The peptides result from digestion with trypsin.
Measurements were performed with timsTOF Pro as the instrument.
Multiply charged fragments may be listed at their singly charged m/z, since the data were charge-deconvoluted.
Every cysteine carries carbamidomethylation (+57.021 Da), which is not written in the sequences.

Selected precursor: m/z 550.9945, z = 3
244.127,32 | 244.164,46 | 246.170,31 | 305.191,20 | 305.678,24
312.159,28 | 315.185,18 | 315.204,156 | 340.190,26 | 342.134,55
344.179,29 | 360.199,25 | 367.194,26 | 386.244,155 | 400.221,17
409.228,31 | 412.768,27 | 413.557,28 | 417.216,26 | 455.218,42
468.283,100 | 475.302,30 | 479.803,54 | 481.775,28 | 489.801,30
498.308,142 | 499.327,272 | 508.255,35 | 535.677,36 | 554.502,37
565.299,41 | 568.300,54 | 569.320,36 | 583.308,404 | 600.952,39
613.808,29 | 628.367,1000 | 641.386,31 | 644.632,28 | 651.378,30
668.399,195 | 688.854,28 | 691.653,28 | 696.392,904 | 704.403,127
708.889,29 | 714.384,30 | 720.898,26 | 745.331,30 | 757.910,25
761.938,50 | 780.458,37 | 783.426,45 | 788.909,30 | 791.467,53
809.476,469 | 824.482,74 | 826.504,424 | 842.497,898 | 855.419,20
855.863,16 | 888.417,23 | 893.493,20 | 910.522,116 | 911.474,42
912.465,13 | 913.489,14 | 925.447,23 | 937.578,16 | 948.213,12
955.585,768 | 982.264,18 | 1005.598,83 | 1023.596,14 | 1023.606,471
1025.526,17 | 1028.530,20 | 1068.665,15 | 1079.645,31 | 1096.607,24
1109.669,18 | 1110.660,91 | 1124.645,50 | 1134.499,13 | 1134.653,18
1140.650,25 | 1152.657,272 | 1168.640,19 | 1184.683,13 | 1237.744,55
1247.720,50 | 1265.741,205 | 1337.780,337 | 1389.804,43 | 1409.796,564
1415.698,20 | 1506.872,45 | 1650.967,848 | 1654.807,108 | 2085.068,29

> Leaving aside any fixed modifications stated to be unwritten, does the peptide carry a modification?
Yes. On the peptide: hydroxyisobutyrylation on K8.

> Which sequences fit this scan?
KIPEDILK[hydroxyisobutyryl]EIAAPK
Certainty: 90%
Other possibilities: none

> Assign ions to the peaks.
244.164 y2 | 315.204 y3 | 386.244 y4 | 499.327 y5 | 628.367 y6 | 842.497 y7 | 955.585 y8 | 1068.665 y9 | 1409.796 y12 | 761.938 y13++ | 468.283 b4 | 583.308 b5 | 696.392 b6 | 809.476 b7 | 1023.606 b8 | 1152.657 b9 | 1265.741 b10 | 704.403 b12++ | 305.678 y6-H2O++ | 824.482 y7-H2O | 937.578 y8-H2O | 565.299 b5-H2O | 340.190 b6-NH3++ | 791.467 b7-H2O | 1005.598 b8-H2O | 1134.653 b9-H2O | 1247.720 b10-H2O | 1389.804 b12-H2O | 668.399 a6 | 1237.744 a10 | 1650.967 precursor | 344.179 int K[hydroxyisobutyryl]E | 568.300 int PEDIL

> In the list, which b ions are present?
b4, b5, b6, b7, b8, b9, b10 and b12.

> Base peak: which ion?
The ion y6 gives the peak at m/z 628.367; it corresponds to the last 6 residues (EIAAPK), charge 1+.

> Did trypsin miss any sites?
Uncut after K1; total 1.

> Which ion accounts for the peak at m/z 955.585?
m/z 955.585 corresponds to y8, i.e. the last 8 residues (LKEIAAPK), charge 1+.